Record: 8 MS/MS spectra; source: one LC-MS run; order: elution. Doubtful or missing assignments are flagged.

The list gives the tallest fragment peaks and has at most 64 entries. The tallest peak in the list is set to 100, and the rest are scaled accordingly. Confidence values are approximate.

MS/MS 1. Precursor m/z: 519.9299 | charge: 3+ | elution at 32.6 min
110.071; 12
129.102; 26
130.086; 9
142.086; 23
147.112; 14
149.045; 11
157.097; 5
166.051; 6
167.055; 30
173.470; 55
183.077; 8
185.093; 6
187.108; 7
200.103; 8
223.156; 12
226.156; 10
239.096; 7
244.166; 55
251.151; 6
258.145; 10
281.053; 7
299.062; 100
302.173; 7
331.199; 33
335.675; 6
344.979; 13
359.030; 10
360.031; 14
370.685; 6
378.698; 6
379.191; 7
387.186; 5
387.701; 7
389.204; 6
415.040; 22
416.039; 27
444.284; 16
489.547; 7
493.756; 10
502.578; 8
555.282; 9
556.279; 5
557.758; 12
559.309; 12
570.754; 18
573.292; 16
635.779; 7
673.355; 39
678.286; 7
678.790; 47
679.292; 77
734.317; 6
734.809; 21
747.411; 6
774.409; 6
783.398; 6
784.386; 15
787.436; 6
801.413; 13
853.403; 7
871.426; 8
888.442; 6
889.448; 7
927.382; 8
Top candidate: K[+58.0055]KEEPSQNDISPK (moderate) / KK[+58.0055]EEPSQNDISPK (very weak)
The peaks do not settle the modification site.
Annotation, taking the likeliest candidate:
110.071; 12 [unknown]
129.102; 26 [y1-H2O]
130.086; 9 [y1-NH3]
142.086; 23 [unknown]
147.112; 14 [y1]
149.045; 11 [unknown]
157.097; 5 [y3-H2O²⁺]
166.051; 6 [unknown]
167.055; 30 [unknown]
173.470; 55 [unknown]
183.077; 8 [unknown]
185.093; 6 [unknown]
187.108; 7 [unknown]
200.103; 8 [unknown]
223.156; 12 [unknown]
226.156; 10 [y2-H2O]
239.096; 7 [unknown]
244.166; 55 [y2]
251.151; 6 [unknown]
258.145; 10 [unknown]
281.053; 7 [unknown]
299.062; 100 [unknown]
302.173; 7 [unknown]
331.199; 33 [y3]
335.675; 6 [b5²⁺]
344.979; 13 [unknown]
359.030; 10 [unknown]
360.031; 14 [unknown]
370.685; 6 [unknown]
378.698; 6 [unknown]
379.191; 7 [b6²⁺]
387.186; 5 [int KEE]
387.701; 7 [unknown]
389.204; 6 [unknown]
415.040; 22 [unknown]
416.039; 27 [unknown]
444.284; 16 [y4]
489.547; 7 [unknown]
493.756; 10 [unknown]
502.578; 8 [unknown]
555.282; 9 [b4-H2O]
556.279; 5 [unknown]
557.758; 12 [b9²⁺]
559.309; 12 [y5]
570.754; 18 [unknown]
573.292; 16 [b4]
635.779; 7 [unknown]
673.355; 39 [y6]
678.286; 7 [unknown]
678.790; 47 [unknown]
679.292; 77 [unknown]
734.317; 6 [unknown]
734.809; 21 [unknown]
747.411; 6 [unknown]
774.409; 6 [unknown]
783.398; 6 [y7-H2O]
784.386; 15 [y7-NH3]
787.436; 6 [unknown]
801.413; 13 [y7]
853.403; 7 [unknown]
871.426; 8 [y8-NH3]
888.442; 6 [y8]
889.448; 7 [y8 M+1]
927.382; 8 [unknown]

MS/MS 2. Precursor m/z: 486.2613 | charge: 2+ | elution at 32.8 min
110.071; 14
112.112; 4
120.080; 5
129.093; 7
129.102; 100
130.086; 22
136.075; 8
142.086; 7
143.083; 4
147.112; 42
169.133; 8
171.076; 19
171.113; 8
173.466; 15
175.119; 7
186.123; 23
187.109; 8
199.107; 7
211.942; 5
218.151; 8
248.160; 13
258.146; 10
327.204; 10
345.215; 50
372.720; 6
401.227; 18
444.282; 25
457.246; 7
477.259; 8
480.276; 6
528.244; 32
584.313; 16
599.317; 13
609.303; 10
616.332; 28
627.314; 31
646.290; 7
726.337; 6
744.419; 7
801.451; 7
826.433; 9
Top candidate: [+27.9949]-AAGKGDVPTK (strong)
Modifications: formylation on the N-terminus
Molecular formula: C41H70N12O15
Taxon: Homo sapiens
Annotation:
110.071; 14 [unknown]
112.112; 4 [unknown]
120.080; 5 [unknown]
129.093; 7 [unknown]
129.102; 100 [y1-H2O]
130.086; 22 [y1-NH3]
136.075; 8 [unknown]
142.086; 7 [unknown]
143.083; 4 [a2]
147.112; 42 [y1]
169.133; 8 [unknown]
171.076; 19 [b2]
171.113; 8 [int PT-CO]
173.466; 15 [unknown]
175.119; 7 [unknown]
186.123; 23 [int GK]
187.109; 8 [unknown]
199.107; 7 [int PT]
211.942; 5 [unknown]
218.151; 8 [unknown]
248.160; 13 [y2]
258.146; 10 [unknown]
327.204; 10 [y3-H2O]
345.215; 50 [y3]
372.720; 6 [y7²⁺]
401.227; 18 [y8²⁺]
444.282; 25 [y4]
457.246; 7 [unknown]
477.259; 8 [parent-H2O²⁺]
480.276; 6 [unknown]
528.244; 32 [b6]
584.313; 16 [unknown]
599.317; 13 [a7]
609.303; 10 [b7-H2O]
616.332; 28 [y6]
627.314; 31 [b7]
646.290; 7 [unknown]
726.337; 6 [unknown]
744.419; 7 [y7]
801.451; 7 [y8]
826.433; 9 [unknown]

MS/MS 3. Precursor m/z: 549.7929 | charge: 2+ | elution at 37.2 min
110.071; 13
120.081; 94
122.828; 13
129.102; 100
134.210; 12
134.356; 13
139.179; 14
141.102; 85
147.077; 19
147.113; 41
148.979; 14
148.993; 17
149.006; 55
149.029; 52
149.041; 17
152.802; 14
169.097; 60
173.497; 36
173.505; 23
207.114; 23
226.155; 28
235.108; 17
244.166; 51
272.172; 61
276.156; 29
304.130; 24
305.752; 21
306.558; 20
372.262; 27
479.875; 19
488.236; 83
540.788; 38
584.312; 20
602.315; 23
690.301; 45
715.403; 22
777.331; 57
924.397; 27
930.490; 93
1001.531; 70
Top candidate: PAGGTLDDKPK (very strong)
Modifications: none
Molecular formula: C47H79N13O17
Taxon: Homo sapiens
Peptide ends: one end was not made by the enzyme
Annotation:
110.071; 13 [unknown]
120.081; 94 [unknown]
122.828; 13 [unknown]
129.102; 100 [y1-H2O]
134.210; 12 [unknown]
134.356; 13 [unknown]
139.179; 14 [unknown]
141.102; 85 [a2]
147.077; 19 [unknown]
147.113; 41 [y1]
148.979; 14 [unknown]
148.993; 17 [unknown]
149.006; 55 [unknown]
149.029; 52 [unknown]
149.041; 17 [unknown]
152.802; 14 [unknown]
169.097; 60 [b2]
173.497; 36 [unknown]
173.505; 23 [unknown]
207.114; 23 [unknown]
226.155; 28 [y2-H2O]
235.108; 17 [unknown]
244.166; 51 [y2]
272.172; 61 [unknown]
276.156; 29 [unknown]
304.130; 24 [unknown]
305.752; 21 [unknown]
306.558; 20 [unknown]
372.262; 27 [y3]
479.875; 19 [unknown]
488.236; 83 [unknown]
540.788; 38 [parent-H2O²⁺]
584.312; 20 [y5-H2O]
602.315; 23 [y5]
690.301; 45 [unknown]
715.403; 22 [y6]
777.331; 57 [unknown]
924.397; 27 [unknown]
930.490; 93 [y9]
1001.531; 70 [y10]

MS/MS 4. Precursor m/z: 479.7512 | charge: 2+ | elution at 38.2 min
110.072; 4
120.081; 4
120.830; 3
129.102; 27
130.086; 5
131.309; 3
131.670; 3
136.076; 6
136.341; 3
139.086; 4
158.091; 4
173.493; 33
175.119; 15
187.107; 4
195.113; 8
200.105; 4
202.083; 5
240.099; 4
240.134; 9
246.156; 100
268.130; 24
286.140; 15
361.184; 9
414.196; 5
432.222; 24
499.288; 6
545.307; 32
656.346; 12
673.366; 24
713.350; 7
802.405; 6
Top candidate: [+27.9949]-KEQLADAR (strong)
Modifications: formylation on the N-terminus
Molecular formula: C39H67N13O15
Taxon: Homo sapiens
Annotation:
110.072; 4 [unknown]
120.081; 4 [unknown]
120.830; 3 [unknown]
129.102; 27 [a1]
130.086; 5 [unknown]
131.309; 3 [unknown]
131.670; 3 [unknown]
136.076; 6 [unknown]
136.341; 3 [unknown]
139.086; 4 [unknown]
158.091; 4 [y1-NH3]
173.493; 33 [unknown]
175.119; 15 [y1]
187.107; 4 [unknown]
195.113; 8 [unknown]
200.105; 4 [unknown]
202.083; 5 [unknown]
240.099; 4 [unknown]
240.134; 9 [unknown]
246.156; 100 [y2]
268.130; 24 [b2-H2O]
286.140; 15 [b2]
361.184; 9 [y3]
414.196; 5 [b3]
432.222; 24 [y4]
499.288; 6 [unknown]
545.307; 32 [y5]
656.346; 12 [y6-NH3]
673.366; 24 [y6]
713.350; 7 [b6]
802.405; 6 [y7]

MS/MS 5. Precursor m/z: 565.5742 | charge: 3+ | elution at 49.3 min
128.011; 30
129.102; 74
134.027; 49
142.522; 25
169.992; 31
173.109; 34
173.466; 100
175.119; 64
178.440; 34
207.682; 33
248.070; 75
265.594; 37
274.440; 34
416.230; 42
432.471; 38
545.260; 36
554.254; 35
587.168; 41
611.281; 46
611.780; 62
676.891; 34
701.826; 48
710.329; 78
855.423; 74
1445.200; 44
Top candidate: NC[+58.0055]PTNGDKN[+0.9840]FESGPR (moderate) / NC[+58.0055]PTN[+0.9840]GDKNFESGPR (very weak)
The peaks do not settle the modification site.
Taxon: Homo sapiens
Annotation, taking the likeliest candidate:
128.011; 30 [unknown]
129.102; 74 [unknown]
134.027; 49 [unknown]
142.522; 25 [unknown]
169.992; 31 [unknown]
173.109; 34 [unknown]
173.466; 100 [unknown]
175.119; 64 [y1]
178.440; 34 [unknown]
207.682; 33 [unknown]
248.070; 75 [a2]
265.594; 37 [unknown]
274.440; 34 [unknown]
416.230; 42 [y4]
432.471; 38 [unknown]
545.260; 36 [y5]
554.254; 35 [y10²⁺]
587.168; 41 [unknown]
611.281; 46 [y11²⁺]
611.780; 62 [y11²⁺ M+1]
676.891; 34 [unknown]
701.826; 48 [y13-NH3²⁺]
710.329; 78 [y13²⁺]
855.423; 74 [unknown]
1445.200; 44 [unknown]

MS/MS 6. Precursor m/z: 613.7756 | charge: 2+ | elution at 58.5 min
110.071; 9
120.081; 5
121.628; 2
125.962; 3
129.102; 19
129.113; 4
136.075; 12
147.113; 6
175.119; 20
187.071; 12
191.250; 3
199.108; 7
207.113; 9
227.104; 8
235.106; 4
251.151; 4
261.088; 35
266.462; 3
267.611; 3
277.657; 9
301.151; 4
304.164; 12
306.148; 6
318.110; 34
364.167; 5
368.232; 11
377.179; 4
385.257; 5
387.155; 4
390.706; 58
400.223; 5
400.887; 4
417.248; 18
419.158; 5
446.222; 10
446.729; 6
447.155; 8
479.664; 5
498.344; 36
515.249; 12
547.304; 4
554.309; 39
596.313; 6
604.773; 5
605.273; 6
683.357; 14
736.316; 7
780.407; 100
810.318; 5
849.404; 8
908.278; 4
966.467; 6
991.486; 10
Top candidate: YN[-17.0265]GEPEHIER (moderate)
Annotation:
110.071; 9 [imm. H]
120.081; 5 [unknown]
121.628; 2 [unknown]
125.962; 3 [unknown]
129.102; 19 [unknown]
129.113; 4 [imm. R]
136.075; 12 [imm. Y]
147.113; 6 [unknown]
175.119; 20 [y1]
187.071; 12 [int GE]
191.250; 3 [unknown]
199.108; 7 [int EP-CO]
207.113; 9 [unknown]
227.104; 8 [int EP]
235.106; 4 [unknown]
251.151; 4 [int HI]
261.088; 35 [b2]
266.462; 3 [unknown]
267.611; 3 [unknown]
277.657; 9 [unknown]
301.151; 4 [unknown]
304.164; 12 [y2]
306.148; 6 [unknown]
318.110; 34 [b3]
364.167; 5 [int PEH]
368.232; 11 [unknown]
377.179; 4 [unknown]
385.257; 5 [unknown]
387.155; 4 [unknown]
390.706; 58 [y6²⁺]
400.223; 5 [y3-NH3]
400.887; 4 [unknown]
417.248; 18 [y3]
419.158; 5 [a4]
446.222; 10 [y7-H2O²⁺]
446.729; 6 [unknown]
447.155; 8 [b4]
479.664; 5 [unknown]
498.344; 36 [unknown]
515.249; 12 [unknown]
547.304; 4 [unknown]
554.309; 39 [y4]
596.313; 6 [unknown]
604.773; 5 [parent-H2O²⁺]
605.273; 6 [parent-NH3²⁺]
683.357; 14 [y5]
736.316; 7 [unknown]
780.407; 100 [y6]
810.318; 5 [b7]
849.404; 8 [unknown]
908.278; 4 [unknown]
966.467; 6 [y8]
991.486; 10 [unknown]

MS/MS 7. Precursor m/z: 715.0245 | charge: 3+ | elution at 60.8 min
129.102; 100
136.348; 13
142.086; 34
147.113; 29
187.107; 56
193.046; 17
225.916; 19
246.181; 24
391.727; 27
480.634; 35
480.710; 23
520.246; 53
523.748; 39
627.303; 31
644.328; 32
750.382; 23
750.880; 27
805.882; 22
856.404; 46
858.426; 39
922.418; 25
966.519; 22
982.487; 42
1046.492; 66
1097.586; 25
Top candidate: K[+58.0055]LETNPDIKPSNVEPM[+15.9949]EK (very weak)
Annotation:
129.102; 100 [y1-H2O]
136.348; 13 [unknown]
142.086; 34 [b2-NH3²⁺]
147.113; 29 [y1]
187.107; 56 [unknown]
193.046; 17 [unknown]
225.916; 19 [unknown]
246.181; 24 [unknown]
391.727; 27 [unknown]
480.634; 35 [unknown]
480.710; 23 [unknown]
520.246; 53 [y4]
523.748; 39 [y9²⁺]
627.303; 31 [b5-NH3]
644.328; 32 [b5]
750.382; 23 [y13²⁺]
750.880; 27 [y13²⁺ M+1]
805.882; 22 [unknown]
856.404; 46 [b7]
858.426; 39 [unknown]
922.418; 25 [unknown]
966.519; 22 [unknown]
982.487; 42 [y9-CH4SO]
1046.492; 66 [y9]
1097.586; 25 [b9]

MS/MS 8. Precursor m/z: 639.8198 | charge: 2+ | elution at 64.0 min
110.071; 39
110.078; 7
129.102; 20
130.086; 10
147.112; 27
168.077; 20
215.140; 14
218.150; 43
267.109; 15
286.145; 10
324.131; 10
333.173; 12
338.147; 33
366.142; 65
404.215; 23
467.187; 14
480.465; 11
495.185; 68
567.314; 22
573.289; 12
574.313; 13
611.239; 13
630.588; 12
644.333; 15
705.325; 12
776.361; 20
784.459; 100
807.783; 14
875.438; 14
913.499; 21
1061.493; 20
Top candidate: [+27.9949]-EAHEPLAVADAK (strong)
Modifications: formylation on the N-terminus
Molecular formula: C55H87N15O20
Taxon: Homo sapiens
Annotation:
110.071; 39 [imm. H]
110.078; 7 [unknown]
129.102; 20 [y1-H2O]
130.086; 10 [y1-NH3]
147.112; 27 [y1]
168.077; 20 [unknown]
215.140; 14 [unknown]
218.150; 43 [y2]
267.109; 15 [int HE]
286.145; 10 [unknown]
324.131; 10 [unknown]
333.173; 12 [y3]
338.147; 33 [a3]
366.142; 65 [b3]
404.215; 23 [y4]
467.187; 14 [a4]
480.465; 11 [unknown]
495.185; 68 [b4]
567.314; 22 [int PLAVAD]
573.289; 12 [unknown]
574.313; 13 [y6]
611.239; 13 [unknown]
630.588; 12 [unknown]
644.333; 15 [unknown]
705.325; 12 [b6]
776.361; 20 [b7]
784.459; 100 [y8]
807.783; 14 [unknown]
875.438; 14 [b8]
913.499; 21 [y9]
1061.493; 20 [b10]

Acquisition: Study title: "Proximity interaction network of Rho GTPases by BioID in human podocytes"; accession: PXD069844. The sample originates from Homo sapiens. Digested with trypsin. Instrument: Orbitrap Fusion.